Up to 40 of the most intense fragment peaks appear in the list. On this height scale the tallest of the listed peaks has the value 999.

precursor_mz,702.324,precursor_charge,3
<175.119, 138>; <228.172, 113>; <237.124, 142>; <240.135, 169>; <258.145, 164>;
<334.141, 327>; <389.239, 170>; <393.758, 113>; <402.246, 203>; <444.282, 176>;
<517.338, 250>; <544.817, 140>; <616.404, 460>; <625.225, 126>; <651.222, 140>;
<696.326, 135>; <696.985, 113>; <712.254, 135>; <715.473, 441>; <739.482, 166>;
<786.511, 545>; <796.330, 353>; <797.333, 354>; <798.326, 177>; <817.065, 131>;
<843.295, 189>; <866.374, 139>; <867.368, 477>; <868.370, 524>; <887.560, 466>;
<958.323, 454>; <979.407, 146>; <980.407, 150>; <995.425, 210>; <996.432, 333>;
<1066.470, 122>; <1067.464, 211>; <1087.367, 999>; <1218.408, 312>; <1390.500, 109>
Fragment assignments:
* 389.24 = y3 +IEK
* 517.34 = y4 +K
* 616.40 = y5 +V
* 715.47 = y6 +V
* 786.51 = y7 +A
* 393.76 = y7++
* 887.56 = y8 +T
* 444.28 = y8++
* 625.23 = b5
* 712.25 = b6 +S
* 843.30 = b7 +M
* 958.32 = b8 +D
* 1087.37 = b9 +E
* 1218.41 = b10 +M
* 1390.50 = b12 +TA
* 258.15 = y2-H2O
* 651.22 = b11-H2O++
* 696.33 = parent-H2O+++
* 228.17 = int. VK
Sequence: (ac)-SDQDHSMDEMTAVVKIEK
Chance of being right: 0.99
Modifications: acetylation on the N-terminus
Chemical formula: C86H141N23O34S2
Theoretical neutral mass: 2103.9453 Da
Explained intensity: 54%
Backbone bonds with an ion: 11 of 17
Neutral mass: 2103.950 Da
Order taken from the database: S1-H5, I16-K18

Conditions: Sample: Homo sapiens. Recorded for this sample: treatment: SP1 motif DNA; method: label-free; reduction/alkylation: TCEP and MMTS. The proteins were cleaved with trypsin. Fragmented using HCD.